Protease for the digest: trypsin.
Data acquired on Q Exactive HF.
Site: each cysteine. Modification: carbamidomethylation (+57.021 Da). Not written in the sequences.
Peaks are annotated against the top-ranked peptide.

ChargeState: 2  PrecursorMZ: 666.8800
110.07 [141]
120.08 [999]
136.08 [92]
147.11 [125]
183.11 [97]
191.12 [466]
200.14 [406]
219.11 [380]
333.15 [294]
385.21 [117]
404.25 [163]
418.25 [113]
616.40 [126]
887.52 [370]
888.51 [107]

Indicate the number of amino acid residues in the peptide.
Length: 13 residues.

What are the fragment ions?
y1 +K 147.11; y4 +ASV 404.25; y6 +IV 616.40; y9 +GDV 887.52; b2 +FA 219.11; b3 +N 333.15; a2 191.12; internal-IGDV 385.21; immonium F 120.08

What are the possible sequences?
FANIGDVIVASVK (very high)

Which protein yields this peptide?
Large ribosomal subunit protein uL14 (rplN, P0A473), residues 32 to 44.